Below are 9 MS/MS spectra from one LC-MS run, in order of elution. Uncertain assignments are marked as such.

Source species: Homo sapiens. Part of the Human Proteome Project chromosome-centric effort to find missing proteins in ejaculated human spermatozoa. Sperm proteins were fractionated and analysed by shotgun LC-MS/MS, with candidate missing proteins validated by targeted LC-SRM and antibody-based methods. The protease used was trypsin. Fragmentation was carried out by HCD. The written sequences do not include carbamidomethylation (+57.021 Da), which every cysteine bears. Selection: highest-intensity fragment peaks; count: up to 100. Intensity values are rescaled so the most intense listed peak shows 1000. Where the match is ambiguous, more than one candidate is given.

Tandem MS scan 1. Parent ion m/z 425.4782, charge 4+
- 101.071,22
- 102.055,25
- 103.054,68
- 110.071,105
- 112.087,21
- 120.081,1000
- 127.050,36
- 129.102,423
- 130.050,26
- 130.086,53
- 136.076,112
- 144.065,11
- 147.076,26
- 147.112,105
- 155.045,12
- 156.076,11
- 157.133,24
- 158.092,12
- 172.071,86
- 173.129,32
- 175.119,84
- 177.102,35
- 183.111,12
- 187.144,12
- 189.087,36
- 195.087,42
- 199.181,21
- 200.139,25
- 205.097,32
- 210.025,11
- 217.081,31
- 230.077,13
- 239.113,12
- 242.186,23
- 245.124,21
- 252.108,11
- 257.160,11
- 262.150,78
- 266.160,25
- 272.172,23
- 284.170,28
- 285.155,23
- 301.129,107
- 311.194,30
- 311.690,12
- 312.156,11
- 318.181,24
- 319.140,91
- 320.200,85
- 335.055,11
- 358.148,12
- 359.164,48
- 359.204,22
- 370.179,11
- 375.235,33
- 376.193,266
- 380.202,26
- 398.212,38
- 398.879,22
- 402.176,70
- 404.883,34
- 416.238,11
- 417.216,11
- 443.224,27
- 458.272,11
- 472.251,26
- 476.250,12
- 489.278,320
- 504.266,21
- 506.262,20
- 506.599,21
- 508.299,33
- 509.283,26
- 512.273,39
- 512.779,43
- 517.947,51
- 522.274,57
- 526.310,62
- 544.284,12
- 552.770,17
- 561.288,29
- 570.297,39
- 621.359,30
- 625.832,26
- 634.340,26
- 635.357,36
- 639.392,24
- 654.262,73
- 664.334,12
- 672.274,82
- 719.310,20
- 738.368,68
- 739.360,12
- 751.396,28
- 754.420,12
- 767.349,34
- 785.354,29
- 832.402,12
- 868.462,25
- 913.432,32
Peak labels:
147.112: y1 +K
284.170: y2 +H
398.212: y3 +N
526.310: y4 +K
639.392: y5 +I
320.200: y5++
754.420: y6 +D
868.462: y7 +N
512.779: y9++ +GV
570.297: y10++ +N(deam)
634.340: y11++ +K
517.947: y14+++ +GNL
205.097: b2 +FG
319.140: b3 +N
129.102: y1-H2O
130.086: y1-NH3
266.160: y2-H2O
380.202: y3-H2O
508.299: y4-H2O
509.283: y4-NH3
311.690: y5-NH3++
504.266: y9-NH3++
561.288: y10-H2O++
625.832: y11-NH3++
301.129: b3-H2O
177.102: a2
285.155: int(GNL)
110.071: H immonium
120.081: F immonium
Likeliest peptide: FGNLKN(deam)GVNDIKNHK
Match confidence: 99%
Other candidates: n/a

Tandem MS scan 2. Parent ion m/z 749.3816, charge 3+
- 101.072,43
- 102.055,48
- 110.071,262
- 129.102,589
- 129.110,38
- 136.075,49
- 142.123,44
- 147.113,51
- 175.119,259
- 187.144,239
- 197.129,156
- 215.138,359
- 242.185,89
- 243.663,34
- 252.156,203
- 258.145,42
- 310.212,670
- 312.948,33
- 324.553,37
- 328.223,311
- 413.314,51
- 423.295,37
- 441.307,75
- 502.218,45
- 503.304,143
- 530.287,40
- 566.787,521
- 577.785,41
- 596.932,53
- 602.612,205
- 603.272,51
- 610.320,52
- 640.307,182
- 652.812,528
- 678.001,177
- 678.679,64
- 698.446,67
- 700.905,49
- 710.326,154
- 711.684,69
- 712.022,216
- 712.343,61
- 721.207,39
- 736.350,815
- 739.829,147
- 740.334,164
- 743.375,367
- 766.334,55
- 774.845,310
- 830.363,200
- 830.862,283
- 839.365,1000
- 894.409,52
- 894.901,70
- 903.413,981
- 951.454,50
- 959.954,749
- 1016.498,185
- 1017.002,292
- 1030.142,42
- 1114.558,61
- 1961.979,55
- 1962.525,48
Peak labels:
175.119: y1 +R
503.304: y4 +ART
252.156: y4++
566.787: y10++
652.812: y12++ +GD
710.326: y13++ +D
774.845: y14++ +E
839.365: y15++ +E
903.413: y16++ +K
959.954: y17++ +L
640.307: y17+++
1016.498: y18++ +I
678.001: y18+++
711.684: y19+++ +T
215.138: b2 +LT
328.223: b3 +I
441.307: b4 +L
698.446: b6 +KE
1114.558: b10
766.334: y14-NH3++
830.363: y15-H2O++
830.862: y15-NH3++
894.409: y16-H2O++
894.901: y16-NH3++
197.129: b2-H2O
310.212: b3-H2O
423.295: b4-H2O
187.144: a2
413.314: a4
743.375: parent-H2O+++
242.185: int(LK)
258.145: int(KE)
102.055: E immonium
1017.002: y18++ isotope
Likeliest peptide: LTILKEEDGDAGKEEDARTR
Match confidence: 99%
Other candidates: n/a

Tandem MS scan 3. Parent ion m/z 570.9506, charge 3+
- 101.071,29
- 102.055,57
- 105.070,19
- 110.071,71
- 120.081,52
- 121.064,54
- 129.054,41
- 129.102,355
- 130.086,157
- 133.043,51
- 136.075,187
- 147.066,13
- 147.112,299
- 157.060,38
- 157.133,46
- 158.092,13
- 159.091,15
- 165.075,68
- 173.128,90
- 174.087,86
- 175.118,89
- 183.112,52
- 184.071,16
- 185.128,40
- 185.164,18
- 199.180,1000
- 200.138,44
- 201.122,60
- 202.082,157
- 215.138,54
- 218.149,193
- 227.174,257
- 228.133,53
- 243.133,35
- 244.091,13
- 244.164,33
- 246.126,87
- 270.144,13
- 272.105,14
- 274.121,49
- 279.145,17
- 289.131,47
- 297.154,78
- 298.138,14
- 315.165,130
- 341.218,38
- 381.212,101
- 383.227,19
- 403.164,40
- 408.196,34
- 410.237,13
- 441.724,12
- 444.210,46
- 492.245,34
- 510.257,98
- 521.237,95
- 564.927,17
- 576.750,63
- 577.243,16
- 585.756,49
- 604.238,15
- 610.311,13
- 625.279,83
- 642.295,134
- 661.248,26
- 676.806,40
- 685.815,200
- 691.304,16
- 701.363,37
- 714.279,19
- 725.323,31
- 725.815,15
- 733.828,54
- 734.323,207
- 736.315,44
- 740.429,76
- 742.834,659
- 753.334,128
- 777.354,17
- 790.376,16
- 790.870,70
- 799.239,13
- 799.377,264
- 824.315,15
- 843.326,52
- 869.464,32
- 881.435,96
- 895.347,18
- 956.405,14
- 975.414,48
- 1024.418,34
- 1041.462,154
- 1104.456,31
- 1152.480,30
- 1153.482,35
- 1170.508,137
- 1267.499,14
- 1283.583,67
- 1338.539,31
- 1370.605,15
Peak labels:
147.112: y1 +K
218.149: y2 +A
381.212: y3 +Y
510.257: y4 +E
625.279: y5 +D
753.334: y6 +Q
881.435: y7 +K
1041.462: y8 +C
521.237: y8++
1170.508: y9 +E
585.756: y9++
1283.583: y10 +L
642.295: y10++
1370.605: y11 +S
685.815: y11++
742.834: y12++ +N
799.377: y13++ +L
227.174: b2 +LL
341.218: b3 +N
129.102: y1-H2O
130.086: y1-NH3
200.138: y2-H2O
201.122: y2-NH3
492.245: y4-H2O
736.315: y6-NH3
1152.480: y9-H2O
1153.482: y9-NH3
576.750: y9-H2O++
577.243: y9-NH3++
676.806: y11-H2O++
733.828: y12-H2O++
734.323: y12-NH3++
790.376: y13-H2O++
790.870: y13-NH3++
410.237: b4-H2O
199.180: a2
174.087: int(NS-CO)
184.071: int(NS-H2O)
202.082: int(NS)
215.138: int(LE-CO)
228.133: int(LN)
243.133: int(LE)
244.091: int(QD)
289.131: int(CK)
297.154: int(LNS-H2O)
315.165: int(LNS)
403.164: int(LEC)
444.210: int(NSLE)
101.071: Q immonium
102.055: E immonium
133.043: C(cam) immonium
136.075: Y immonium
Likeliest peptide: LLNSLECKQDEYAK
Match confidence: 99%
Other candidates: n/a

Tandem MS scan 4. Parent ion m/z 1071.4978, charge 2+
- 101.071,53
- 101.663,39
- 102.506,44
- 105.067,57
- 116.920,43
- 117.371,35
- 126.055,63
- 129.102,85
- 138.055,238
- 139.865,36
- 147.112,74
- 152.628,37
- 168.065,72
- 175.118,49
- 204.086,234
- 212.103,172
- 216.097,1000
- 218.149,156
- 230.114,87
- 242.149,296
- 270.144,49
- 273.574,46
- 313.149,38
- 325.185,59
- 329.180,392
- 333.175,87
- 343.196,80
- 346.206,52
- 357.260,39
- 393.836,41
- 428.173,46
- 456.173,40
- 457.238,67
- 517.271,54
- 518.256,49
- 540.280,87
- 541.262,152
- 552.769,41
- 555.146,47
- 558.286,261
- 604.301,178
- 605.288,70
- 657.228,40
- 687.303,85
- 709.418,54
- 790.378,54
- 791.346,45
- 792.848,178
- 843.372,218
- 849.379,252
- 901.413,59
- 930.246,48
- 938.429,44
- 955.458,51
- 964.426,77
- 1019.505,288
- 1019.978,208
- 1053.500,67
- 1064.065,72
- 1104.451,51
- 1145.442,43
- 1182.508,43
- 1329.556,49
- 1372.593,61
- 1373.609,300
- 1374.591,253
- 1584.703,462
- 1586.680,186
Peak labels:
147.112: y1 +K
218.149: y2 +A
517.271: y5 +GQN
604.301: y6 +S
790.378: y7 +W
1373.609: y12
687.303: y12++
1584.703: y14 +PN
792.848: y14++
843.372: y15++ +T
216.097: b2 +SQ
329.180: b3 +I
457.238: b4 +Q
558.286: b5 +T
129.102: y1-H2O
901.413: y8-NH3
540.280: b5-H2O
541.262: b5-NH3
964.426: b9-NH3
212.103: int(PN)
230.114: int(QT)
242.149: int(QI)
313.149: int(TPN)
325.185: int(IQT-H2O)
343.196: int(IQT)
456.173: int(PN(deam)QD)
101.071: Q immonium
Likeliest peptide: SQIQTPNPN(deam)QDQWSGQNAK
Match confidence: 50%
Other candidates: SQIQTPNPNQ(deam)DQWSGQNAK, 30%; SQIQTPNPNQDQ(deam)WSGQNAK, 15%; SQIQTPNPNQDQWSGQN(deam)AK, 5%

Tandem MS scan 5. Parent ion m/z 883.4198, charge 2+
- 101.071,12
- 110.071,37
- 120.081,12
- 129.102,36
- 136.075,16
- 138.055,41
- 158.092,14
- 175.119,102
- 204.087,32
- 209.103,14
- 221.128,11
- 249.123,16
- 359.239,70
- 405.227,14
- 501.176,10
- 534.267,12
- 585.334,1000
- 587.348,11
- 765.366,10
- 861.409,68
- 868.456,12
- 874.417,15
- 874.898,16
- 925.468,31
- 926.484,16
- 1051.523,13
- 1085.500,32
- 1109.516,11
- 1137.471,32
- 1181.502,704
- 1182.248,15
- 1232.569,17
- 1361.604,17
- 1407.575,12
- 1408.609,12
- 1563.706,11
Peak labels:
175.119: y1 +R
359.239: y3 +IA
585.334: y5 +PE
868.456: y8 +PAD
925.468: y9 +G
1085.500: y10 +C
1232.569: y11 +F
1361.604: y12 +E
249.123: b2 +TF
405.227: b3 +R
534.267: b4 +E
1181.502: b10
158.092: y1-NH3
221.128: a2
874.417: parent-H2O++
874.898: parent-NH3++
120.081: F immonium
Likeliest peptide: TFREFCGPADPEIAR
Match confidence: 99%
Other candidates: n/a

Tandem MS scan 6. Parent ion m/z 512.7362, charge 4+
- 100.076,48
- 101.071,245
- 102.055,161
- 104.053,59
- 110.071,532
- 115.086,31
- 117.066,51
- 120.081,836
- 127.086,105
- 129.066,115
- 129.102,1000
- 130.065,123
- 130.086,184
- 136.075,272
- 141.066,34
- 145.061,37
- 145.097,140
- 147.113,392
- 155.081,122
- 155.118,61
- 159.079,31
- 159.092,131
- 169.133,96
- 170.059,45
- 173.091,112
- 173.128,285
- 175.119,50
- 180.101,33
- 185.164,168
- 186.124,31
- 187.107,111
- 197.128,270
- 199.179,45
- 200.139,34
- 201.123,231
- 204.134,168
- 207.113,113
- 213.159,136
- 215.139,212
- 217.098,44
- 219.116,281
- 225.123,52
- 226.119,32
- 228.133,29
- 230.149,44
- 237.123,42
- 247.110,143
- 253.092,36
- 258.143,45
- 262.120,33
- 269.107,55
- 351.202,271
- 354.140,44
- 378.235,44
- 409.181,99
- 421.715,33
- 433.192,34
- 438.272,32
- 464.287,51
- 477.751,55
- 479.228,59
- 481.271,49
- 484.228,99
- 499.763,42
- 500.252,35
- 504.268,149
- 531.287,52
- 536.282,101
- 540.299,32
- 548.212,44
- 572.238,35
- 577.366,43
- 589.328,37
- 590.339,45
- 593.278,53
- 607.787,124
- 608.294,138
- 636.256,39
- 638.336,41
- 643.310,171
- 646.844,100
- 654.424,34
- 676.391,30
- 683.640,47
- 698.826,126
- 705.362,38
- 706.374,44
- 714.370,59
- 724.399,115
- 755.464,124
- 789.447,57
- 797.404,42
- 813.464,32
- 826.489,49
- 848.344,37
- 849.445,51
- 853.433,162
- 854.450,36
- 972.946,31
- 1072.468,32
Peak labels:
147.113: y1 +K
438.272: y3 +YK
714.370: y5 +FE
499.763: y7++ +HF
607.787: y9++ +SE
643.310: y10++ +A
247.110: b2 +M(ox)V
433.192: b3 +W
548.212: b4 +D
129.102: y1-H2O
130.086: y1-NH3
698.826: y11-NH3++
219.116: a2
354.140: int(SEH)
101.071: Q immonium
102.055: E immonium
104.053: M immonium
110.071: H immonium
120.081: F immonium
136.075: Y immonium
159.092: W immonium
608.294: y9++ isotope
Likeliest peptide: M(ox)VWDSQASEHFFEYKK
Match confidence: 99%
Other candidates: n/a

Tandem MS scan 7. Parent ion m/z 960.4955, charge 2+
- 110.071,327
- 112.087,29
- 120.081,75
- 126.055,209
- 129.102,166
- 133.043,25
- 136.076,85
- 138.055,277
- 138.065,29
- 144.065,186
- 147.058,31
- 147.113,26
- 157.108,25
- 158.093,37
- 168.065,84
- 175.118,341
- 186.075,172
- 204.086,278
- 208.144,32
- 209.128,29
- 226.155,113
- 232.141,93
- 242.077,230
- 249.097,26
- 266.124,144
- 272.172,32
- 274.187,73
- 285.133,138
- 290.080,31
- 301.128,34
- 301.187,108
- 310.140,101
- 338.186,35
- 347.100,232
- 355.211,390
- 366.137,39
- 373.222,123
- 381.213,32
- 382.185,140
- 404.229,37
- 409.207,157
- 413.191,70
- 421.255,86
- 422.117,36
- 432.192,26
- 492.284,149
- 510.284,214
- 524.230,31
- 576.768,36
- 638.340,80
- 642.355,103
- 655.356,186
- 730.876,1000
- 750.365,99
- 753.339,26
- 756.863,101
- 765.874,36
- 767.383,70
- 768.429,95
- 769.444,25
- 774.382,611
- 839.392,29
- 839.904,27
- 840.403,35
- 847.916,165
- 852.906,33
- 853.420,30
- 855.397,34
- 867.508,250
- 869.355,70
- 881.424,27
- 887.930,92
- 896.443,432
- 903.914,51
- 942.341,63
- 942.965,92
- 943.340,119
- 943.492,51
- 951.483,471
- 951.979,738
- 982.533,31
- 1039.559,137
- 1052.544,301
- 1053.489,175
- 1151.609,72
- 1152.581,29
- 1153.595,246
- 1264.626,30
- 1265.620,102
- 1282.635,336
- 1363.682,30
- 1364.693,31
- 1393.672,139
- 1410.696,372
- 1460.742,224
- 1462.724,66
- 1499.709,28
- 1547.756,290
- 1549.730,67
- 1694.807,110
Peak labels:
175.118: y1 +R
274.187: y2 +V
421.255: y3 +F
655.356: y5 +YA
768.429: y6 +I
867.508: y7 +V
982.533: y8 +D
1039.559: y9 +G
1153.595: y10 +N
1282.635: y11 +E
1410.696: y12 +Q
1547.756: y13 +H
774.382: y13++
1694.807: y14 +F
847.916: y14++
896.443: y15++ +P
226.155: b2 +KP
373.222: b3 +F
510.284: b4 +H
638.340: b5 +Q
767.383: b6 +E
881.424: b7 +N
576.768: b10++ +GDV
1265.620: b11 +I
1499.709: b13 +YA
750.365: b13++
157.108: y1-H2O
158.093: y1-NH3
404.229: y3-NH3
1264.626: y11-H2O
1393.672: y12-NH3
765.874: y13-NH3++
839.392: y14-NH3++
887.930: y15-NH3++
208.144: b2-H2O
209.128: b2-NH3
355.211: b3-H2O
951.483: parent-H2O++
951.979: parent-NH3++
266.124: int(HQ)
285.133: int(FH)
382.185: int(PFH)
413.191: int(FHQ)
110.071: H immonium
112.087: R-NH3 immonium
120.081: F immonium
136.076: Y immonium
Likeliest peptide: KPFHQENGDVIYAFVR
Match confidence: 99%
Other candidates: n/a

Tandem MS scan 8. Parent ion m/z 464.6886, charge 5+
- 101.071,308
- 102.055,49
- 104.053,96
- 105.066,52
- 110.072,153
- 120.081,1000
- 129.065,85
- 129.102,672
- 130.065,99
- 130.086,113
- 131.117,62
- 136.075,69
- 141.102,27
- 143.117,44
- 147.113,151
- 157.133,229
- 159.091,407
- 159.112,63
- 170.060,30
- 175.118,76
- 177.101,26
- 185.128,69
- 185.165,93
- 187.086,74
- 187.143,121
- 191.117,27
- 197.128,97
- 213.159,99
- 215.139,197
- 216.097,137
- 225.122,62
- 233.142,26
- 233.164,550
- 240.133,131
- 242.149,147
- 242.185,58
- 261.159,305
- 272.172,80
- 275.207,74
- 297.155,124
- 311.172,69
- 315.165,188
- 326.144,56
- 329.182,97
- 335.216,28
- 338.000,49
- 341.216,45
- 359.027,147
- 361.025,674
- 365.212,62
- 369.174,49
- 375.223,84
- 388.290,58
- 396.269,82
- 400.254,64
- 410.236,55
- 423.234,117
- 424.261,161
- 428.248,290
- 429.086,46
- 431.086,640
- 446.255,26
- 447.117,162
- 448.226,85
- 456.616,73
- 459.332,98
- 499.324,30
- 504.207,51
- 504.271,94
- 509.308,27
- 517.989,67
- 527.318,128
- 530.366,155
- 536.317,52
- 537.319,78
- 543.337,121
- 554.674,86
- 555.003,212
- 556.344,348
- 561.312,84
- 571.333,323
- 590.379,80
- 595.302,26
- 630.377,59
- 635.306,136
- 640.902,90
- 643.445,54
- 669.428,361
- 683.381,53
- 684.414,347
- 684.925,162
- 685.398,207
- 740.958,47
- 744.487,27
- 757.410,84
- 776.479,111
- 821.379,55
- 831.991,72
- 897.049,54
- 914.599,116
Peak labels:
147.113: y1 +K
275.207: y2 +K
388.290: y3 +L
459.332: y4 +A
530.366: y5 +A
643.445: y6 +L
744.487: y7 +T
914.599: y9 +GL
590.379: y11++ +HK
640.902: y12++ +T
684.414: y13++ +S
456.616: y13+++
740.958: y14++ +I
776.479: y15++ +A
517.989: y15+++
897.049: y17++ +LQ
315.165: b3 +VSQ
428.248: b4 +L
527.318: b5 +V
129.102: y1-H2O
130.086: y1-NH3
831.991: y16-NH3++
297.155: b3-H2O
410.236: b4-H2O
509.308: b5-H2O
159.112: a2
400.254: a4
499.324: a5
311.172: int(SQL-H2O)
326.144: int(STH)
329.182: int(SQL)
341.216: int(QLV)
101.071: Q immonium
110.072: H immonium
Likeliest peptide: VSQLVLQAISTHKGLTLAALKK
Match confidence: 99%
Other candidates: n/a

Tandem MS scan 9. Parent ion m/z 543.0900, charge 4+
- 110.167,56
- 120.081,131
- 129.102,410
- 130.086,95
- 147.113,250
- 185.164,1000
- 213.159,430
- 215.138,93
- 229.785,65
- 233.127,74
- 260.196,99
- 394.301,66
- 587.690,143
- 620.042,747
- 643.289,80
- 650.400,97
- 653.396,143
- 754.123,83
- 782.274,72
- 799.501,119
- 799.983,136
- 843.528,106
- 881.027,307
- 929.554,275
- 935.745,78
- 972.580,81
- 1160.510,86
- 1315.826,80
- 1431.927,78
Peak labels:
147.113: y1 +K
260.196: y2 +L
843.528: y8
972.580: y9 +E
650.400: y12++ +TLL
799.501: y15++ +GLK
881.027: y16++ +Y
587.690: y16+++
929.554: y17++ +P
620.042: y17+++
213.159: b2 +LV
129.102: y1-H2O
130.086: y1-NH3
185.164: a2
215.138: int(TL)
Likeliest peptide: LVVPYGLKTLLEGISRAVLK
Match confidence: 90%
Other candidates: n/a